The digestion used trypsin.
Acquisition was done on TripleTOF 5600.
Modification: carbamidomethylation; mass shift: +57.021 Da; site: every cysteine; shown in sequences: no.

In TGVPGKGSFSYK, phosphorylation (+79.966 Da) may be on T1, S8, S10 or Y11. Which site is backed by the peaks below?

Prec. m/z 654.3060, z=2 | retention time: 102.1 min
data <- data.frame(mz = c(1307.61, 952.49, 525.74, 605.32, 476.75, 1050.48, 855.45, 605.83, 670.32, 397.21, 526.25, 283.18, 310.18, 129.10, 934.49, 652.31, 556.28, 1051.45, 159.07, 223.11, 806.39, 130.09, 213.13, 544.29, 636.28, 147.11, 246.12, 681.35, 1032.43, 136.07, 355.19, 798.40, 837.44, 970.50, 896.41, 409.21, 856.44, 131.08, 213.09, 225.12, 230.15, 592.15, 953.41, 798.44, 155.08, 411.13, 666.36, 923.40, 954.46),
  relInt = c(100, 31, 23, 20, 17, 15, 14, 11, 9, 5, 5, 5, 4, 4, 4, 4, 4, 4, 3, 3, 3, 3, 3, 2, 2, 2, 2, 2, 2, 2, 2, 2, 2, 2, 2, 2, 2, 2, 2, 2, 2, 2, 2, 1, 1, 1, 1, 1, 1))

On the basis of y3+ at 397.21 and y4+ at 544.29, the site that fits is S8, not S10. Fits S8, not Y11: y2+ at 310.18, y3+ at 397.21 and y4+ at 544.29. Looking at b2+ at 159.07, y9++ at 525.74 and y9+ at 1050.48, the match is with S8, not with T1. The modification is assigned to S8: TGVPGKGS(+79.97)FSYK.

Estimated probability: 98%
Peak assignments:
129.10: y1-H2O+
130.09: y1-NH3+
131.08: a2+
155.08: int PG
159.07: b2+
230.15: a3+
283.18: int PGK
310.18: y2+
355.19: b4+
397.21: y3+
476.75: y9-H3PO4++
525.74: y9++
544.29: y4+
605.32: parent-H3PO4++
666.36: b8-H3PO4+
670.32: y6-H3PO4+
855.45: y8-H3PO4+
952.49: y9-H3PO4+
953.41: y8+
1050.48: y9+